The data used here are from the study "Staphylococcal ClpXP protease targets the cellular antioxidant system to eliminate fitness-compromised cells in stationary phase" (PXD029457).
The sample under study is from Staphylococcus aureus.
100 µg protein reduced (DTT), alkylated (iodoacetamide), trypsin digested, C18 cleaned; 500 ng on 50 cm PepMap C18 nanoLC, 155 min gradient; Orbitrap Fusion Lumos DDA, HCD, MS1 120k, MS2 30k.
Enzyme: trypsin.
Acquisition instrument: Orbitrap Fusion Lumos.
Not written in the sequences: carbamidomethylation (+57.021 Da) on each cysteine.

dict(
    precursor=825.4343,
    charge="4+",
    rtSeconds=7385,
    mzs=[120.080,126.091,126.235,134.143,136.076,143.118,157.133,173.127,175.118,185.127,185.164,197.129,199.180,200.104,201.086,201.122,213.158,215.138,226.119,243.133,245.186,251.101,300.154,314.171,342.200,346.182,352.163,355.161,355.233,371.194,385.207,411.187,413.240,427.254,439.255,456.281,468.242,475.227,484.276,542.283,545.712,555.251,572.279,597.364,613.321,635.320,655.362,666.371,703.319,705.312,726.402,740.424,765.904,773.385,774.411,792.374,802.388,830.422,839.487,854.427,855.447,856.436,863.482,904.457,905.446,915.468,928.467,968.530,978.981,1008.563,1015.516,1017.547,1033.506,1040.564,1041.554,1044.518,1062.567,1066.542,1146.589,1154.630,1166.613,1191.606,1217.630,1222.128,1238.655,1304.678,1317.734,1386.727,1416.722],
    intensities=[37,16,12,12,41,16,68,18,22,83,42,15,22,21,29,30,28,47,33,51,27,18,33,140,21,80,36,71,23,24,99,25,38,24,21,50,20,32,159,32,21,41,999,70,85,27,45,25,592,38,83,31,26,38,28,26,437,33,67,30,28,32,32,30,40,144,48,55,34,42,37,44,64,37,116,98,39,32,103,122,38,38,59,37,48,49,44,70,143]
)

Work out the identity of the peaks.
y1+ +R = 175.118; y3+ +GN = 346.182; y4+ +E = 475.227; y5+ +P = 572.279; y6+ +M = 703.319; y6++ = 352.163; y7+ +V = 802.388; y8+ +L = 915.468; y9+ +E = 1044.518; y11++ +PQ = 635.320; y19++ = 1066.542; b2+ +AL = 185.127; b3+ +E = 314.171; b4+ +A = 385.207; b5+ +V = 484.276; b6+ +E = 613.321; b7+ +L = 726.402; b8+ +L = 839.487; b9+ +E = 968.530; b12+ +AQA = 1238.655; y5-NH3+ = 555.251; a2+ = 157.133; a5+ = 456.281; internal-LV-CO = 185.164; internal-AQ = 200.104; internal-EA = 201.086; internal-LV = 213.158; internal-LE-CO = 215.138; internal-PQ = 226.119; internal-LE = 243.133; internal-EAV = 300.154; internal-VEL = 342.200; internal-PQE = 355.161; internal-LQI = 355.233; internal-QEL = 371.194; internal-LEAV = 413.240; internal-LLEA = 427.254; internal-PQEL = 468.242

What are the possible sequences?
ALEAVELLEAQALQIHVNSPQELVMPEGNR (99%)

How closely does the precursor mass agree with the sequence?
m/z calculated: 825.4330. Resulting error: +1.6 ppm.

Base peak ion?
The peak at m/z 572.279 comes from y5+, that is, the last 5 residues (PEGNR), charge 1+.

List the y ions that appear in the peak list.
y1, y3, y4, y5, y6, y7, y8, y9, y11 and y19.